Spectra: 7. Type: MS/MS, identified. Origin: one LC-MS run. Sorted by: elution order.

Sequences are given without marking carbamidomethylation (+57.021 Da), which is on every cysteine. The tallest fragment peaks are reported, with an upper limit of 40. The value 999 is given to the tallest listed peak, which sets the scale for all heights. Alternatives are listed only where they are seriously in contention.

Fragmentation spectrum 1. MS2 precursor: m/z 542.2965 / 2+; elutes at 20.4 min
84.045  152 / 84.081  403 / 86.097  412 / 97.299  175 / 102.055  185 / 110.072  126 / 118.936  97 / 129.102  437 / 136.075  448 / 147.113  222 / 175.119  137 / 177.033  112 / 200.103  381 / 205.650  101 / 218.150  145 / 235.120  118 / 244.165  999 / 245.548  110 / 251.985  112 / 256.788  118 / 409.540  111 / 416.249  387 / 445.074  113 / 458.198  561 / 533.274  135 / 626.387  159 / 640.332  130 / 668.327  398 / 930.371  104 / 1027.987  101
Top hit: REGDPLPTAK
Probability correct: 0.90
Theoretical neutral mass: 1082.5720 Da
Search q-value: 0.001
Peak assignments:
84.045  152 [immonium E-H2O] / 84.081  403 [immonium K-NH3] / 86.097  412 [immonium L/I] / 97.299  175 [unassigned] / 102.055  185 [immonium E] / 110.072  126 [unassigned] / 118.936  97 [unassigned] / 129.102  437 [y1-H2O] / 136.075  448 [unassigned] / 147.113  222 [y1] / 175.119  137 [unassigned] / 177.033  112 [unassigned] / 200.103  381 [unassigned] / 205.650  101 [unassigned] / 218.150  145 [y2] / 235.120  118 [unassigned] / 244.165  999 [unassigned] / 245.548  110 [unassigned] / 251.985  112 [unassigned] / 256.788  118 [unassigned] / 409.540  111 [unassigned] / 416.249  387 [y4] / 445.074  113 [unassigned] / 458.198  561 [b4] / 533.274  135 [unassigned] / 626.387  159 [y6] / 640.332  130 [unassigned] / 668.327  398 [unassigned] / 930.371  104 [unassigned] / 1027.987  101 [unassigned]

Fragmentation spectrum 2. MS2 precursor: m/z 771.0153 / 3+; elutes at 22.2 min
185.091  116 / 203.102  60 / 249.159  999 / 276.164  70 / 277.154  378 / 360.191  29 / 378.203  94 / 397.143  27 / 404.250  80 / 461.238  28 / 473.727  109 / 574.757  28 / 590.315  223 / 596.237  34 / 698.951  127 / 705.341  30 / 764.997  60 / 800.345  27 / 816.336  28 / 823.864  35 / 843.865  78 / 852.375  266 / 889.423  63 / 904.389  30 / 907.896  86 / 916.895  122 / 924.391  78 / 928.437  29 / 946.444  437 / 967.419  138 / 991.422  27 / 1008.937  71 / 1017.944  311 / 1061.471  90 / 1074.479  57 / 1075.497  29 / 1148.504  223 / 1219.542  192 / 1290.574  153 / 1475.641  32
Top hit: YLTTEGGNGQAASDGPSDGEKEK
Probability correct: 0.99
Theoretical neutral mass: 2310.0248 Da
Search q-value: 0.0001
Peak assignments:
185.091  116 [internal PS] / 203.102  60 [internal TT] / 249.159  999 [a2] / 276.164  70 [unassigned] / 277.154  378 [b2] / 360.191  29 [b3-H2O] / 378.203  94 [b3] / 397.143  27 [unassigned] / 404.250  80 [y3] / 461.238  28 [b4-H2O] / 473.727  109 [y9 2+] / 574.757  28 [y11 2+] / 590.315  223 [y5] / 596.237  34 [unassigned] / 698.951  127 [unassigned] / 705.341  30 [y6] / 764.997  60 [unassigned] / 800.345  27 [unassigned] / 816.336  28 [unassigned] / 823.864  35 [y17 2+] / 843.865  78 [y18-NH3 2+] / 852.375  266 [y18 2+] / 889.423  63 [y8] / 904.389  30 [unassigned] / 907.896  86 [y19-H2O 2+] / 916.895  122 [y19 2+] / 924.391  78 [unassigned] / 928.437  29 [y9-H2O] / 946.444  437 [y9] / 967.419  138 [y20 2+] / 991.422  27 [unassigned] / 1008.937  71 [y21-H2O 2+] / 1017.944  311 [y21 2+] / 1061.471  90 [y10] / 1074.479  57 [y22 2+] / 1075.497  29 [unassigned] / 1148.504  223 [y11] / 1219.542  192 [y12] / 1290.574  153 [y13] / 1475.641  32 [unassigned]

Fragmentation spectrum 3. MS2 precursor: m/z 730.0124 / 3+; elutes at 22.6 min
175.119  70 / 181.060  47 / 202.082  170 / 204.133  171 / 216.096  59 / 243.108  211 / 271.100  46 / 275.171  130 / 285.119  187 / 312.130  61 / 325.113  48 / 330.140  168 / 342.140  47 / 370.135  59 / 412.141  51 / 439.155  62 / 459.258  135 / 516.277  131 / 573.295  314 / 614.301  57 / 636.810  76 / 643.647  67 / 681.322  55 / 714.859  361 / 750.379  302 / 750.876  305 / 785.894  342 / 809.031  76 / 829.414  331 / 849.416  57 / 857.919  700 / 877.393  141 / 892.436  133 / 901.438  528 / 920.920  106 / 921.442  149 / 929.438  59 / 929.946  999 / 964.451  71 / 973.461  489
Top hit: AGNSGSGSAAGVEREEGVGGPSAGK
Probability correct: 0.99
Theoretical neutral mass: 2187.0152 Da
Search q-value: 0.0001
Peak assignments:
175.119  70 [unassigned] / 181.060  47 [unassigned] / 202.082  170 [internal NS] / 204.133  171 [y2] / 216.096  59 [internal GSA] / 243.108  211 [b3] / 271.100  46 [unassigned] / 275.171  130 [y3] / 285.119  187 [unassigned] / 312.130  61 [b4-H2O] / 325.113  48 [unassigned] / 330.140  168 [b4] / 342.140  47 [unassigned] / 370.135  59 [b5-NH3] / 412.141  51 [unassigned] / 439.155  62 [unassigned] / 459.258  135 [y5] / 516.277  131 [y6] / 573.295  314 [y7] / 614.301  57 [unassigned] / 636.810  76 [y13 2+] / 643.647  67 [unassigned] / 681.322  55 [unassigned] / 714.859  361 [y15 2+] / 750.379  302 [y16 2+] / 750.876  305 [y16 2+ iso1] / 785.894  342 [y17 2+] / 809.031  76 [unassigned] / 829.414  331 [y18 2+] / 849.416  57 [y19-NH3 2+] / 857.919  700 [y19 2+] / 877.393  141 [unassigned] / 892.436  133 [y20-H2O 2+] / 901.438  528 [y20 2+] / 920.920  106 [unassigned] / 921.442  149 [y21-NH3 2+] / 929.438  59 [unassigned] / 929.946  999 [y21 2+] / 964.451  71 [y22-H2O 2+] / 973.461  489 [y22 2+]

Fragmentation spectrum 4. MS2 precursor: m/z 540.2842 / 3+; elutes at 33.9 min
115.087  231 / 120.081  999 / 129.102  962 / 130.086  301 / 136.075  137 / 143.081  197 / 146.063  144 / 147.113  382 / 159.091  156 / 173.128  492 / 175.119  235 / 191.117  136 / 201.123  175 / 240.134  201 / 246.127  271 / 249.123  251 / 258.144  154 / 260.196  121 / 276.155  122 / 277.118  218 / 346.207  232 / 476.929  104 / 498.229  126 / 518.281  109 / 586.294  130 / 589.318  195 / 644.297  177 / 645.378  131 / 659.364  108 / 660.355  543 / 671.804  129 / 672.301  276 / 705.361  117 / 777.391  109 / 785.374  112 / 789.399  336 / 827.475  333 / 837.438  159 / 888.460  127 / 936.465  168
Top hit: AKDTLTTGGEWIAQK
Probability correct: 0.90
Theoretical neutral mass: 1617.8362 Da
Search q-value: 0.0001
Peak assignments:
115.087  231 [unassigned] / 120.081  999 [unassigned] / 129.102  962 [y1-H2O] / 130.086  301 [y1-NH3] / 136.075  137 [unassigned] / 143.081  197 [unassigned] / 146.063  144 [unassigned] / 147.113  382 [y1] / 159.091  156 [immonium W] / 173.128  492 [unassigned] / 175.119  235 [unassigned] / 191.117  136 [unassigned] / 201.123  175 [unassigned] / 240.134  201 [unassigned] / 246.127  271 [unassigned] / 249.123  251 [unassigned] / 258.144  154 [y2-NH3] / 260.196  121 [unassigned] / 276.155  122 [unassigned] / 277.118  218 [unassigned] / 346.207  232 [y3] / 476.929  104 [unassigned] / 498.229  126 [unassigned] / 518.281  109 [unassigned] / 586.294  130 [unassigned] / 589.318  195 [unassigned] / 644.297  177 [unassigned] / 645.378  131 [y5] / 659.364  108 [unassigned] / 660.355  543 [unassigned] / 671.804  129 [unassigned] / 672.301  276 [unassigned] / 705.361  117 [unassigned] / 777.391  109 [unassigned] / 785.374  112 [unassigned] / 789.399  336 [unassigned] / 827.475  333 [unassigned] / 837.438  159 [unassigned] / 888.460  127 [y8] / 936.465  168 [unassigned]

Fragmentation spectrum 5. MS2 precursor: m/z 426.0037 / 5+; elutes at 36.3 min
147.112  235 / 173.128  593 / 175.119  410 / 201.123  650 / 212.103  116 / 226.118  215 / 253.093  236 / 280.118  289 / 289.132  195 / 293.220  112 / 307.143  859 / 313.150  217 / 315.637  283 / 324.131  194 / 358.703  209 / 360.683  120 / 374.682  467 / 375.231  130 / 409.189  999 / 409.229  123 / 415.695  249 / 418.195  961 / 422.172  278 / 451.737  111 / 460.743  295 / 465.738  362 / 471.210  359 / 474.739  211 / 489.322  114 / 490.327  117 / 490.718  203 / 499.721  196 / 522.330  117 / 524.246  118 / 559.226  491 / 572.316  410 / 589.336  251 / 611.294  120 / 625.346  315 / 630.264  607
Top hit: TGHAMLHSLYGQSLAHDCK
Probability correct: 0.99
Theoretical neutral mass: 2124.9833 Da
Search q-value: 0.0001
Peak assignments:
147.112  235 [y1] / 173.128  593 [internal SL-CO] / 175.119  410 [unassigned] / 201.123  650 [internal SL] / 212.103  116 [unassigned] / 226.118  215 [unassigned] / 253.093  236 [internal HD] / 280.118  289 [y4 2+] / 289.132  195 [y2-H2O] / 293.220  112 [unassigned] / 307.143  859 [y2] / 313.150  217 [unassigned] / 315.637  283 [y5 2+] / 324.131  194 [internal AHD] / 358.703  209 [unassigned] / 360.683  120 [unassigned] / 374.682  467 [b7 2+] / 375.231  130 [unassigned] / 409.189  999 [b8-H2O 2+] / 409.229  123 [unassigned] / 415.695  249 [y7 2+] / 418.195  961 [b8 2+] / 422.172  278 [y3] / 451.737  111 [unassigned] / 460.743  295 [unassigned] / 465.738  362 [b9-H2O 2+] / 471.210  359 [y8-NH3 2+] / 474.739  211 [b9 2+] / 489.322  114 [unassigned] / 490.327  117 [unassigned] / 490.718  203 [unassigned] / 499.721  196 [y9-NH3 2+] / 522.330  117 [unassigned] / 524.246  118 [unassigned] / 559.226  491 [y4] / 572.316  410 [unassigned] / 589.336  251 [unassigned] / 611.294  120 [b6] / 625.346  315 [unassigned] / 630.264  607 [y5]

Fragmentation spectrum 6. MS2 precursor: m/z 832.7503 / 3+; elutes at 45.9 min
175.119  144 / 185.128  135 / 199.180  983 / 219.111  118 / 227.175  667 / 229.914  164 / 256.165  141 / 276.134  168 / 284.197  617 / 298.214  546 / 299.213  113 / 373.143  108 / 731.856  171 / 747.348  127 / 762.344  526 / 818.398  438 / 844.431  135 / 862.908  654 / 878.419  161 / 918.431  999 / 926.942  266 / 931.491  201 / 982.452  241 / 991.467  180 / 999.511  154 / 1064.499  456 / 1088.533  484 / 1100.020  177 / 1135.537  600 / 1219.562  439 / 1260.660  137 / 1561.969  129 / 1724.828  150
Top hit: LLAAFQQFDSDGSGKITNEELGR
Probability correct: 0.90
Theoretical neutral mass: 2495.2292 Da
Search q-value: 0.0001
Peak assignments:
175.119  144 [y1] / 185.128  135 [internal LA] / 199.180  983 [a2] / 219.111  118 [internal AF] / 227.175  667 [b2] / 229.914  164 [unassigned] / 256.165  141 [internal LAA] / 276.134  168 [internal FQ] / 284.197  617 [unassigned] / 298.214  546 [b3] / 299.213  113 [unassigned] / 373.143  108 [unassigned] / 731.856  171 [y14 2+] / 747.348  127 [unassigned] / 762.344  526 [unassigned] / 818.398  438 [y7] / 844.431  135 [unassigned] / 862.908  654 [y16 2+] / 878.419  161 [unassigned] / 918.431  999 [y17-NH3 2+] / 926.942  266 [y17 2+] / 931.491  201 [y8] / 982.452  241 [y18-NH3 2+] / 991.467  180 [unassigned] / 999.511  154 [unassigned] / 1064.499  456 [y19 2+] / 1088.533  484 [unassigned] / 1100.020  177 [y20 2+] / 1135.537  600 [y21 2+] / 1219.562  439 [b11-NH3] / 1260.660  137 [y12] / 1561.969  129 [unassigned] / 1724.828  150 [y16]

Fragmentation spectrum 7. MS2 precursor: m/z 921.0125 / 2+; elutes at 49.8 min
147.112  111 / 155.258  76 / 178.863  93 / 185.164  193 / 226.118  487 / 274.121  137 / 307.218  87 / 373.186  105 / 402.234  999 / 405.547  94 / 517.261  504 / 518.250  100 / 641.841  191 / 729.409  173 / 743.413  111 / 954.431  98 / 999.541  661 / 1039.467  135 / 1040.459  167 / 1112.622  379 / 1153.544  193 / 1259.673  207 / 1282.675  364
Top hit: LVSGPQFIGNVLVDPSAK
Probability correct: 0.90
Theoretical neutral mass: 1840.0094 Da
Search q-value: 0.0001
Peak assignments:
147.112  111 [y1] / 155.258  76 [unassigned] / 178.863  93 [unassigned] / 185.164  193 [a2] / 226.118  487 [internal PQ] / 274.121  137 [unassigned] / 307.218  87 [unassigned] / 373.186  105 [internal PQF] / 402.234  999 [y4] / 405.547  94 [unassigned] / 517.261  504 [y5] / 518.250  100 [unassigned] / 641.841  191 [unassigned] / 729.409  173 [y7] / 743.413  111 [unassigned] / 954.431  98 [unassigned] / 999.541  661 [y10] / 1039.467  135 [unassigned] / 1040.459  167 [unassigned] / 1112.622  379 [unassigned] / 1153.544  193 [unassigned] / 1259.673  207 [unassigned] / 1282.675  364 [unassigned]

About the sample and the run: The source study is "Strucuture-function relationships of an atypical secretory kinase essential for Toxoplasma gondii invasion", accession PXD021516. The sample derives from Toxoplasma gondii GT1. The peptides come from proteins digested with trypsin. Analysis was carried out on Q Exactive Plus.